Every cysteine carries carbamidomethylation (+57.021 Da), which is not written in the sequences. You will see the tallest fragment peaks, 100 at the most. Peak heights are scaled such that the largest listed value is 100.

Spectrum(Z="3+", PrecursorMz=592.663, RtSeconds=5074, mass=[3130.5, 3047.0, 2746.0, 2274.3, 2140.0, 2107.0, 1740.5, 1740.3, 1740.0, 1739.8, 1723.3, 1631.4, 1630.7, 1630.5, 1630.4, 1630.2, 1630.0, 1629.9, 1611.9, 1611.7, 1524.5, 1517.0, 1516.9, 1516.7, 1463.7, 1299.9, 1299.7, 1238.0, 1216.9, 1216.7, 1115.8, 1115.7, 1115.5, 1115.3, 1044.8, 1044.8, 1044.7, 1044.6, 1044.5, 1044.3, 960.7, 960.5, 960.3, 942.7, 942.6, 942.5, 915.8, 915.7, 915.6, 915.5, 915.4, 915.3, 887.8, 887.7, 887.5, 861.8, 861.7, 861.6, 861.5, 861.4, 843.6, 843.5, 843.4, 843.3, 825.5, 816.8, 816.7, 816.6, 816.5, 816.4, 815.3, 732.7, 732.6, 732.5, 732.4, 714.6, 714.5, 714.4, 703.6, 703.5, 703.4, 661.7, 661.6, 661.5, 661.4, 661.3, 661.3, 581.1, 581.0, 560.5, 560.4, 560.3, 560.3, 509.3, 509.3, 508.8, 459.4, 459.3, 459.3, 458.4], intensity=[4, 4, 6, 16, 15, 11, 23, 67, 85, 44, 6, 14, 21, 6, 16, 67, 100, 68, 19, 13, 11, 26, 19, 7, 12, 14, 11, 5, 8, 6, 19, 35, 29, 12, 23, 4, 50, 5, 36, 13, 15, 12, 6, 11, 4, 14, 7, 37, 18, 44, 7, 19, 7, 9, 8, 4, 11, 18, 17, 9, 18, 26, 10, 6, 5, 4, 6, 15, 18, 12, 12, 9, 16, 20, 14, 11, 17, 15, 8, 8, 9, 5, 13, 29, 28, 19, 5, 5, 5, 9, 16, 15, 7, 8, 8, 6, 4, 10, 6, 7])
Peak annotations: y4 (459.3), y5 (560.4), y6 (661.5), y7 (732.5), y8 (861.6), y9 (960.7), b6 (703.4), b7 (816.5), b8 (915.5), b8++ (458.4), b9 (1044.7), b10 (1115.7), b11 (1216.9), b14 (1517.0), b15 (1630.0), b15++ (815.3), y8-H2O (843.5), y9-H2O (942.5), b12-H2O (1299.9), b15-H2O (1611.9), y7-H2O or b13-H2O++ (714.4)
Best match: GFYHVVIVEATTQAIK
Certainty: 99%
PTMs: none
Calculated mass: 1774.9618 Da
Matched intensity: 30%
Backbone bonds with an ion: 9 of 15
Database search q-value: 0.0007

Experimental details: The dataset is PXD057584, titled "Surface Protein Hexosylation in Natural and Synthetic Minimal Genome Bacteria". Species in the dataset: Mycoplasmoides genitalium G37 and Mycoplasma mycoides subsp. capri str. GM12. Stationary-phase cells grown in SP4 with maltose, PBS-washed, osmotically lysed, membranes pelleted at 36,000 x g; Rapigest, reduction/alkylation, trypsin/Lys-C digest, C18 cleanup; nanoLC C18 on Orbitrap Velos Pro, top-18 CID DDA. Conditions of this sample: strain: JCVI-Syn3A; material: membrane-enriched cell fraction; genotype: synthetic minimal genome; medium: SP4 medium with 3 mg/mL maltose; time: stationary phase; extract: trypsin/Lys-C digest, C18 cleanup. Peptides were generated by digestion with trypsin. Tandem mass spectra were obtained on LTQ Orbitrap Velos Pro. Fragment tolerance: 0.5 m/z.